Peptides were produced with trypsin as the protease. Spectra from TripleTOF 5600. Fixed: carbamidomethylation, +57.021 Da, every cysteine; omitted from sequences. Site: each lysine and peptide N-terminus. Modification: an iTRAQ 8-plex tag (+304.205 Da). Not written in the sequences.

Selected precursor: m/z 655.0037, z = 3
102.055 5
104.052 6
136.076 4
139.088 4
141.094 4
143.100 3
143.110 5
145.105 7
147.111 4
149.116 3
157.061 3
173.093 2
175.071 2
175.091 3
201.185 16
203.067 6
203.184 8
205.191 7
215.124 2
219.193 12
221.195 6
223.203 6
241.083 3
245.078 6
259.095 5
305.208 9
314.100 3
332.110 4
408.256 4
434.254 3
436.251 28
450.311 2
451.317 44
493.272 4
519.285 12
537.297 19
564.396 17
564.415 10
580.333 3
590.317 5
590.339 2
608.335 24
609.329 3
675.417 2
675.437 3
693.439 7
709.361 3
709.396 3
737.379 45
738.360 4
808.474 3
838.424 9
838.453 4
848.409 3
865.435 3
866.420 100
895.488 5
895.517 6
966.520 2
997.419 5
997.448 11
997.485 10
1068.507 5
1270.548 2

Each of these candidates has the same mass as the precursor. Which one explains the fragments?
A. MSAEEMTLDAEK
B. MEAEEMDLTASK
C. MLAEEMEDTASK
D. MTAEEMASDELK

MTAEEMASDELK, candidate D. Matched b and y ion counts: 2 for A, 2 for B, 2 for C and 13 for D.

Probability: 99%
Annotated peaks:
m/z 451.317: y1+
m/z 564.396: y2+
m/z 693.439: y3+
m/z 808.474: y4+
m/z 895.517: y5+
m/z 436.251: b1+
m/z 537.297: b2+
m/z 608.335: b3+
m/z 737.379: b4+
m/z 866.420: b5+
m/z 997.448: b6+
m/z 1068.507: b7+
m/z 1270.548: b9+
m/z 675.437: y3-H2O+
m/z 519.285: b2-H2O+
m/z 590.317: b3-H2O+
m/z 848.409: b5-H2O+
m/z 408.256: a1+
m/z 580.333: a3+
m/z 838.424: a5+
m/z 173.093: internal TA
m/z 175.071: internal SD-CO
m/z 203.067: internal SD
m/z 245.078: internal DE
m/z 102.055: Imm-E
m/z 104.052: Imm-M